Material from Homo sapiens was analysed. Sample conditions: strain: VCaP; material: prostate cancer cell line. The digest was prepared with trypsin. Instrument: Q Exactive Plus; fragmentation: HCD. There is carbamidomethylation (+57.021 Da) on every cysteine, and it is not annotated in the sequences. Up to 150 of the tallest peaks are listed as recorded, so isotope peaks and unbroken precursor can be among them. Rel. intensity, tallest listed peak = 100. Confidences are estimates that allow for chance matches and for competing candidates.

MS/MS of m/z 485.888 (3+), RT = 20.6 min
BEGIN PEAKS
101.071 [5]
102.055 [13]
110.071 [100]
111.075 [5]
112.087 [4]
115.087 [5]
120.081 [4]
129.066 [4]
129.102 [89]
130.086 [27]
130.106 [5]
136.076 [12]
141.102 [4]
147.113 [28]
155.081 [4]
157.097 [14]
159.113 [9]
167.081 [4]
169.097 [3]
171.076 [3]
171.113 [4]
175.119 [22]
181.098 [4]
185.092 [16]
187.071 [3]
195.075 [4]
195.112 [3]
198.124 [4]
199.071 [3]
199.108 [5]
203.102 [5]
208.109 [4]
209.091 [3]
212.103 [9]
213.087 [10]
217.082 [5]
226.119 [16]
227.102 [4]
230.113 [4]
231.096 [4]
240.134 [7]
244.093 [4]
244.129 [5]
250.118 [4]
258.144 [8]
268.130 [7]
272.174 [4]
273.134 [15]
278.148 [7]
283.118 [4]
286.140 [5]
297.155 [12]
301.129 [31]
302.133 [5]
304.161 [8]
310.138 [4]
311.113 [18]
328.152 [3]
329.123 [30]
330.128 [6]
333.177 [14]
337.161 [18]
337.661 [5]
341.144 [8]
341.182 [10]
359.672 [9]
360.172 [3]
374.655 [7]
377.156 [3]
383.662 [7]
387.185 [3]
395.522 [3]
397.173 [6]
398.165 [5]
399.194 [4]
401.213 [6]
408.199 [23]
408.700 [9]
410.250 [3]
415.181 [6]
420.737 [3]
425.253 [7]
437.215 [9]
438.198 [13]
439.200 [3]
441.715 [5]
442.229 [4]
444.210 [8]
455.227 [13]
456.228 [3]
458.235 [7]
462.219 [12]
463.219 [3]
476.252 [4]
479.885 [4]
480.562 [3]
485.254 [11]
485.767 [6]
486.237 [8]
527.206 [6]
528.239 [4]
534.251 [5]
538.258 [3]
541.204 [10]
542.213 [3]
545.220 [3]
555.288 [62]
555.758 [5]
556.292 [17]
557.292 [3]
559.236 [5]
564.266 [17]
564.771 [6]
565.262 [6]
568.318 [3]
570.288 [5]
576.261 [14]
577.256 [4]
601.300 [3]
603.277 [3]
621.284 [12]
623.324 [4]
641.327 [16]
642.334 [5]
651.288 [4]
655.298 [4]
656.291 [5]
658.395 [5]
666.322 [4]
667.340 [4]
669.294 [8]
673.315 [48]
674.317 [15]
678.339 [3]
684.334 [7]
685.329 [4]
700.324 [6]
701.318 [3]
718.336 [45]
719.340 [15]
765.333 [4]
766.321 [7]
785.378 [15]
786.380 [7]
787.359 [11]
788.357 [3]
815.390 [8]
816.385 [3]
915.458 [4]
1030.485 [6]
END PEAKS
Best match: (fo)-YHPDKNPNEGEK
How sure: 85%
Alternatives: anything else [15%]
Modifications: formylation on the N-terminus; Elemental formula: C62H90N18O23; Bonds covered: 9 of 11; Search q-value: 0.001; Organism: Homo sapiens; Residues the ladder does not order: Y1-H2, G10-E11
Ion assignments:
* 102.055 = E immonium
* 110.071 = H immonium
* 111.075 = H immonium isotope
* 129.102 = y1-H2O
* 130.086 = y1-NH3
* 130.106 = y1-H2O isotope
* 136.076 = Y immonium
* 147.113 = y1
* 185.092 = internal PD-CO
* 187.071 = internal EG
* 212.103 = internal NP
* 213.087 = internal PD
* 244.093 = internal NE
* 244.129 = internal DK
* 258.144 = y2-H2O
* 301.129 = a2
* 302.133 = a2 isotope
* 311.113 = b2-H2O
* 328.152 = y6-H2O 2+
* 329.123 = b2
* 330.128 = b2 isotope
* 333.177 = y3
* 337.161 = y6 2+
* 337.661 = y6 2+ isotope
* 341.144 = internal PNE
* 341.182 = internal PDK
* 383.662 = b6-NH3 2+
* 398.165 = internal PNEG
* 444.210 = y4-H2O
* 455.227 = internal PDKN
* 456.228 = internal PDKN isotope
* 462.219 = y4
* 463.219 = y4 isotope
* 479.885 = precursor-H2O 3+
* 527.206 = internal PNEGE
* 541.204 = b4
* 555.758 = y10-NH3 2+
* 559.236 = y5-NH3
* 564.266 = y10 2+
* 564.771 = y10 2+ isotope
* 576.261 = y5
* 651.288 = b5-H2O
* 655.298 = y6-H2O
* 656.291 = y6-NH3
* 666.322 = internal PDKNPN
* 669.294 = b5
* 673.315 = y6
* 674.317 = y6 isotope
* 765.333 = b6-H2O
* 766.321 = b6-NH3
* 787.359 = y7
* 788.357 = y7 isotope
* 915.458 = y8
* 1030.485 = y9